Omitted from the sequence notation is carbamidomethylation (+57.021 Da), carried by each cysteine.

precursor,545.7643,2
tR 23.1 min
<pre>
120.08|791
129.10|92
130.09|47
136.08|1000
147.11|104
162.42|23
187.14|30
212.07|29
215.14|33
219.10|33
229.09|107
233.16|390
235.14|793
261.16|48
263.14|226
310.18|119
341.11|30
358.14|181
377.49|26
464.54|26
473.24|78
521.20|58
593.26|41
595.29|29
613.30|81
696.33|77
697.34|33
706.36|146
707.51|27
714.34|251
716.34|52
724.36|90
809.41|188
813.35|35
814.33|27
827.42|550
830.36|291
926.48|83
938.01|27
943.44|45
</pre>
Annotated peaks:
147.11: y1
310.18: y2
473.24: y3
716.34: y5
830.36: y6
943.44: y7
261.16: b2
129.10: y1-H2O
130.09: y1-NH3
813.35: y6-NH3
233.16: a2
229.09: int. NN
358.14: int. NNE
521.20: int. NNEY
120.08: F immonium
136.08: Y immonium
Candidate sequences:
1. FINNEYYK (confident)
PTMs: none; Calculated mass: 1089.5131 Da; Precursor error: +0.9 ppm; Explained intensity: 54%; Cleavages seen: 6 of 7; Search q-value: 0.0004; Residues the ladder does not order: N4-E5

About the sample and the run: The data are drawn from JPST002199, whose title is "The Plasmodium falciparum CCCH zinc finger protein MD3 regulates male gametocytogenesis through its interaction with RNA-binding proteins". Recorded for this sample: organism: Plasmodium falciparum. Peptides were generated by digestion with trypsin. Frag. method: HCD.